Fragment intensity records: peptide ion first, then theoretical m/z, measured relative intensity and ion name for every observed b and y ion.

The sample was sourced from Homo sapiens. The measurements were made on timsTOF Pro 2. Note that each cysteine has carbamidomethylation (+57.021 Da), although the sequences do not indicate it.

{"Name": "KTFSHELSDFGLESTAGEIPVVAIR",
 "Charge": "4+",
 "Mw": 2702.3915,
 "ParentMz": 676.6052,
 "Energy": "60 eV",
 "peaks": [[175.12, 11, "y(1)"], [422.22, 10, "b(7) 2+"], [458.31, 16, "y(4)"], [465.74, 16, "b(8) 2+"], [523.25, 15, "b(9) 2+"], [557.38, 5, "y(5)"], [601.31, 9, "b(5)"], [625.30, 22, "b(11) 2+"], [654.43, 100, "y(6)"], [681.84, 19, "b(12) 2+"], [730.35, 12, "b(6)"], [746.36, 7, "b(13) 2+"], [767.51, 5, "y(7)"], [789.88, 17, "b(14) 2+"], [843.44, 2, "b(7)"], [896.56, 13, "y(8)"], [930.47, 8, "b(8)"], [953.58, 11, "y(9)"], [1024.61, 8, "y(10)"], [1045.49, 7, "b(9)"], [1125.66, 2, "y(11)"], [1249.58, 9, "b(11)"], [1362.67, 2, "b(12)"]]}

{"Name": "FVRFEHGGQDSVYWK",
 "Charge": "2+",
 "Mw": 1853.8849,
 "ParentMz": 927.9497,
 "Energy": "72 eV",
 "peaks": [[333.19, 62, "y(2)"], [403.25, 90, "b(3)"], [496.26, 97, "y(3)"], [550.31, 79, "b(4)"], [595.32, 26, "y(4)"], [679.36, 100, "b(5)"], [682.36, 98, "y(5)"], [797.38, 40, "y(6)"], [816.42, 71, "b(6)"], [873.44, 58, "b(7)"], [925.44, 18, "y(7)"], [930.46, 36, "b(8)"], [982.46, 31, "y(8)"], [1039.48, 56, "y(9)"], [1058.52, 9, "b(9)"], [1173.54, 62, "b(10)"], [1176.54, 56, "y(10)"], [1260.58, 26, "b(11)"], [1305.59, 29, "y(11)"], [1359.64, 57, "b(12)"], [1452.65, 8, "y(12)"], [1522.71, 71, "b(13)"], [1708.79, 28, "b(14)"]]}

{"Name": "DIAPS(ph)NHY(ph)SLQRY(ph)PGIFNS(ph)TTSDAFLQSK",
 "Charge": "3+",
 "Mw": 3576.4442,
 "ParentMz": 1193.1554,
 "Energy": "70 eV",
 "peaks": [[234.14, 39, "y(2)"], [362.20, 100, "y(3)"], [475.29, 73, "y(4)"], [622.36, 45, "y(5)"], [678.25, 18, "b(6)"], [693.39, 54, "y(6)"], [763.33, 35, "y(13) 2+"], [808.42, 55, "y(7)"], [815.31, 38, "b(7)"], [848.38, 26, "y(15) 2+"], [893.33, 52, "b(13) 2+"], [895.45, 24, "y(8)"], [970.36, 42, "b(15) 2+"], [996.50, 35, "y(9)"], [1097.55, 38, "y(10)"], [1157.46, 40, "b(18) 2+"], [1160.51, 59, "y(19) 2+"], [1258.45, 45, "b(10)"], [1264.55, 39, "y(11)"], [1291.48, 22, "b(20) 2+"], [1385.52, 31, "b(22) 2+"]]}

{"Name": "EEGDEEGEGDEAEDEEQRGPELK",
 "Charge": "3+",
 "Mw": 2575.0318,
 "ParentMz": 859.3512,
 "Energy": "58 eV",
 "peaks": [[259.09, 39, "b(2)"], [260.20, 33, "y(2)"], [316.11, 32, "b(3)"], [350.21, 25, "y(6) 2+"], [414.24, 14, "y(7) 2+"], [431.14, 19, "b(4)"], [478.76, 25, "y(8) 2+"], [486.29, 16, "y(4)"], [543.31, 9, "y(5)"], [560.18, 27, "b(5)"], [600.80, 36, "y(10) 2+"], [665.32, 27, "y(11) 2+"], [689.23, 18, "b(6)"], [699.41, 13, "y(6)"], [746.25, 4, "b(7)"], [765.36, 22, "y(13) 2+"], [822.87, 21, "y(14) 2+"], [827.47, 4, "y(7)"], [851.38, 14, "y(15) 2+"], [915.90, 16, "y(16) 2+"], [932.31, 9, "b(9)"], [944.41, 100, "y(17) 2+"], [956.52, 4, "y(8)"], [1008.94, 29, "y(18) 2+"], [1047.34, 16, "b(10)"], [1073.46, 8, "y(19) 2+"], [1085.56, 20, "y(9)"], [1130.97, 18, "y(20) 2+"], [1159.48, 14, "y(21) 2+"], [1200.59, 16, "y(10)"], [1215.47, 25, "b(22) 2+"], [1329.63, 15, "y(11)"], [1400.67, 4, "y(12)"], [1644.73, 6, "y(14)"]]}

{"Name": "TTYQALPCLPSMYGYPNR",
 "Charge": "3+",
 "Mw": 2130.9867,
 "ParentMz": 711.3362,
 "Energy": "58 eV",
 "peaks": [[203.10, 28, "b(2)"], [275.14, 34, "y(4) 2+"], [289.16, 37, "y(2)"], [366.17, 26, "b(3)"], [385.19, 46, "y(6) 2+"], [386.21, 86, "y(3)"], [494.22, 58, "y(8) 2+"], [494.22, 65, "b(4)"], [542.75, 59, "y(9) 2+"], [549.28, 46, "y(4)"], [565.26, 26, "b(5)"], [599.29, 25, "y(10) 2+"], [606.30, 100, "y(5)"], [678.35, 30, "b(6)"], [679.30, 25, "y(11) 2+"], [727.83, 43, "y(12) 2+"], [769.36, 77, "y(6)"], [775.40, 30, "b(7)"], [784.37, 28, "y(13) 2+"], [819.89, 19, "y(14) 2+"], [900.40, 27, "y(7)"], [935.43, 26, "b(8)"], [987.44, 89, "y(8)"], [1048.51, 30, "b(9)"], [1084.49, 87, "y(9)"], [1197.57, 31, "y(10)"], [1232.60, 5, "b(11)"], [1357.60, 12, "y(11)"], [1454.66, 25, "y(12)"], [1567.74, 37, "y(13)"]]}

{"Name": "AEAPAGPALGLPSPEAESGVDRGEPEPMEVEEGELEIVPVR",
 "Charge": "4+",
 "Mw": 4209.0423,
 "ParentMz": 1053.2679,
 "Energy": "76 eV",
 "peaks": [[272.12, 45, "b(3)"], [371.24, 61, "y(3)"], [440.21, 55, "b(5)"], [470.31, 100, "y(4)"], [497.24, 47, "b(6)"], [583.39, 61, "y(5)"], [594.29, 43, "b(7)"], [635.34, 73, "y(11) 2+"], [665.33, 53, "b(8)"], [712.44, 66, "y(6)"], [778.41, 39, "b(9)"], [825.52, 66, "y(7)"], [835.43, 35, "b(10)"], [948.51, 37, "b(11)"], [954.56, 29, "y(8)"], [1011.58, 48, "y(9)"], [1065.53, 30, "b(23) 2+"], [1130.05, 49, "b(24) 2+"], [1132.60, 31, "b(13)"], [1140.63, 9, "y(10)"], [1243.10, 44, "b(26) 2+"], [1269.67, 26, "y(11)"], [1291.62, 7, "b(27) 2+"], [1357.14, 7, "b(28) 2+"], [1368.74, 18, "y(12)"], [1471.20, 41, "b(30) 2+"], [1631.77, 36, "y(30) 2+"], [1916.92, 38, "b(21)"]]}

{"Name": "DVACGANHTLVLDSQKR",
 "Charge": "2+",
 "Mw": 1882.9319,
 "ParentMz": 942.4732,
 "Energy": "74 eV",
 "peaks": [[303.21, 88, "y(2)"], [518.30, 73, "y(4)"], [633.33, 60, "y(5)"], [746.42, 65, "y(6)"], [825.33, 98, "b(8)"], [845.48, 77, "y(7)"], [926.38, 100, "b(9)"], [958.57, 37, "y(8)"], [1059.62, 41, "y(9)"], [1138.53, 65, "b(11)"], [1196.67, 26, "y(10)"], [1310.72, 27, "y(11)"], [1438.78, 43, "y(13)"], [1709.83, 44, "b(16)"]]}

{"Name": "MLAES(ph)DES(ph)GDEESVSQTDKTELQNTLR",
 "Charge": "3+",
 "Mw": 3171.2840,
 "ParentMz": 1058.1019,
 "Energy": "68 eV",
 "peaks": [[175.12, 31, "y(1)"], [245.13, 54, "b(2)"], [316.17, 24, "b(3)"], [316.18, 21, "y(5) 2+"], [389.25, 32, "y(3)"], [445.21, 36, "b(4)"], [503.29, 42, "y(4)"], [551.81, 13, "y(9) 2+"], [609.33, 53, "y(10) 2+"], [612.21, 30, "b(5)"], [631.35, 38, "y(5)"], [659.85, 61, "y(11) 2+"], [723.88, 50, "y(12) 2+"], [727.24, 42, "b(6)"], [744.44, 45, "y(6)"], [767.40, 53, "y(13) 2+"], [816.93, 100, "y(14) 2+"], [856.28, 34, "b(7)"], [860.45, 49, "y(15) 2+"], [873.48, 46, "y(7)"], [924.97, 34, "y(16) 2+"], [974.53, 33, "y(8)"], [989.49, 47, "y(17) 2+"], [1075.51, 23, "y(19) 2+"], [1102.62, 14, "y(9)"], [1159.01, 43, "y(20) 2+"], [1195.33, 7, "b(10)"], [1223.53, 47, "y(21) 2+"], [1281.05, 39, "y(22) 2+"], [1318.70, 14, "y(11)"], [1364.55, 34, "y(23) 2+"], [1429.07, 45, "y(24) 2+"], [1446.75, 29, "y(12)"], [1464.59, 14, "y(25) 2+"], [1533.79, 12, "y(13)"], [1632.86, 21, "y(14)"], [1719.89, 17, "y(15)"]]}

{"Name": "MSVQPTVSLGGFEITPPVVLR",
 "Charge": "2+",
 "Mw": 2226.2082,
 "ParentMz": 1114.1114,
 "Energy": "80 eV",
 "peaks": [[219.08, 57, "b(2)"], [288.20, 29, "y(2)"], [318.15, 19, "b(3)"], [387.27, 33, "y(3)"], [446.21, 49, "b(4)"], [486.34, 19, "y(4)"], [543.26, 35, "b(5)"], [583.39, 55, "y(5)"], [644.31, 27, "b(6)"], [680.45, 100, "y(6)"], [743.38, 67, "b(7)"], [781.49, 52, "y(7)"], [830.41, 40, "b(8)"], [894.58, 56, "y(8)"], [943.49, 21, "b(9)"], [1000.51, 21, "b(10)"], [1023.62, 27, "y(9)"], [1057.53, 28, "b(11)"], [1170.69, 10, "y(10)"], [1204.60, 26, "b(12)"], [1227.71, 32, "y(11)"], [1284.73, 27, "y(12)"], [1333.65, 46, "b(13)"], [1397.82, 21, "y(13)"], [1446.73, 18, "b(14)"], [1484.85, 16, "y(14)"], [1547.78, 30, "b(15)"], [1583.92, 12, "y(15)"], [1684.96, 13, "y(16)"], [1782.02, 22, "y(17)"], [1910.07, 11, "y(18)"]]}

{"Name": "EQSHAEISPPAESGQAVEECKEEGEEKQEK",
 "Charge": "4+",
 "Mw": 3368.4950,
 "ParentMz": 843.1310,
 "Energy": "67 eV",
 "peaks": [[258.11, 100, "b(2)"], [404.21, 34, "y(3)"], [482.20, 78, "b(4)"], [490.23, 52, "b(9) 2+"], [532.31, 43, "y(4)"], [553.24, 49, "b(5)"], [617.30, 58, "y(10) 2+"], [638.79, 60, "b(12) 2+"], [661.35, 88, "y(5)"], [682.28, 55, "b(6)"], [795.36, 41, "b(7)"], [875.89, 61, "y(14) 2+"], [882.40, 26, "b(8)"], [911.41, 73, "y(15) 2+"], [976.46, 12, "y(8)"], [1047.47, 50, "y(18) 2+"], [1105.50, 10, "y(9)"], [1111.99, 69, "y(19) 2+"], [1147.51, 58, "y(20) 2+"], [1147.54, 10, "b(11)"], [1196.03, 65, "y(21) 2+"], [1197.53, 68, "b(22) 2+"], [1244.56, 48, "y(22) 2+"], [1276.58, 10, "b(12)"]]}

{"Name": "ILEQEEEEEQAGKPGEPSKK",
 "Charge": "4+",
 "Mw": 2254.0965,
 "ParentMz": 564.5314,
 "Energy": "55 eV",
 "peaks": [[227.18, 19, "b(2)"], [275.21, 15, "y(2)"], [356.22, 14, "b(3)"], [362.24, 19, "y(3)"], [371.71, 18, "y(7) 2+"], [435.76, 6, "y(8) 2+"], [459.29, 100, "y(4)"], [464.27, 15, "y(9) 2+"], [484.28, 15, "b(4)"], [499.79, 7, "y(10) 2+"], [588.34, 8, "y(5)"], [613.32, 9, "b(5)"], [628.34, 6, "y(12) 2+"], [645.36, 18, "y(6)"], [742.36, 3, "b(6)"], [742.41, 44, "y(7)"], [870.50, 9, "y(8)"], [871.40, 5, "b(7)"], [927.53, 6, "y(9)"], [998.56, 10, "y(10)"], [1000.45, 1, "b(8)"], [1126.62, 4, "y(11)"], [1255.66, 5, "y(12)"], [1384.71, 1, "y(13)"], [1513.75, 2, "y(14)"]]}

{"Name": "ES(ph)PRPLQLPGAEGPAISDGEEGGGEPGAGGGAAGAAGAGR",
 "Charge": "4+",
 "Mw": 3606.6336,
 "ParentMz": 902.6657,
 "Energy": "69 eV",
 "peaks": [[232.14, 54, "y(2)"], [360.20, 97, "y(4)"], [408.21, 32, "y(11) 2+"], [431.24, 53, "y(5)"], [501.24, 29, "b(8) 2+"], [502.27, 51, "y(6)"], [549.28, 58, "y(15) 2+"], [549.77, 100, "b(9) 2+"], [559.29, 93, "y(7)"], [613.80, 84, "y(16) 2+"], [613.80, 60, "b(11) 2+"], [630.33, 56, "y(8)"], [699.33, 12, "y(19) 2+"], [701.37, 16, "y(9)"], [758.39, 58, "y(10)"], [815.41, 19, "y(11)"], [872.43, 61, "y(12)"], [943.47, 29, "y(13)"], [1000.49, 13, "y(14)"], [1001.48, 64, "b(8)"], [1041.48, 39, "b(20) 2+"], [1097.54, 22, "y(15)"], [1098.53, 30, "b(9)"], [1127.01, 38, "y(28) 2+"], [1163.02, 41, "b(23) 2+"], [1256.06, 35, "b(25) 2+"], [1397.65, 17, "y(19)"], [1529.73, 15, "y(36) 2+"], [1827.79, 15, "y(23)"], [1895.89, 30, "b(18)"]]}

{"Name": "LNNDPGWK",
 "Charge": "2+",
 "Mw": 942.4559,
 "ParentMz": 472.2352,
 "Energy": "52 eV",
 "peaks": [[228.13, 15, "b(2)"], [333.19, 20, "y(2)"], [390.21, 95, "y(3)"], [487.27, 100, "y(4)"], [716.34, 7, "y(6)"]]}

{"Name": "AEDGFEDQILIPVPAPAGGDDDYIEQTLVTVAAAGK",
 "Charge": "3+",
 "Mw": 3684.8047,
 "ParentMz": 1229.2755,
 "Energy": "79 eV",
 "peaks": [[346.21, 91, "y(4)"], [417.25, 72, "y(5)"], [516.31, 63, "y(6)"], [520.20, 61, "b(5)"], [617.36, 49, "y(7)"], [716.43, 29, "y(8)"], [892.33, 43, "b(8)"], [930.56, 62, "y(10)"], [997.49, 72, "y(20) 2+"], [1005.42, 57, "b(9)"], [1046.02, 100, "y(21) 2+"], [1118.50, 29, "b(10)"], [1130.06, 71, "y(23) 2+"], [1187.66, 57, "y(12)"], [1228.12, 83, "y(25) 2+"], [1231.58, 92, "b(11)"], [1284.66, 33, "y(26) 2+"], [1328.64, 78, "b(12)"], [1341.21, 78, "y(27) 2+"], [1427.71, 12, "b(13)"], [1595.80, 57, "b(15)"]]}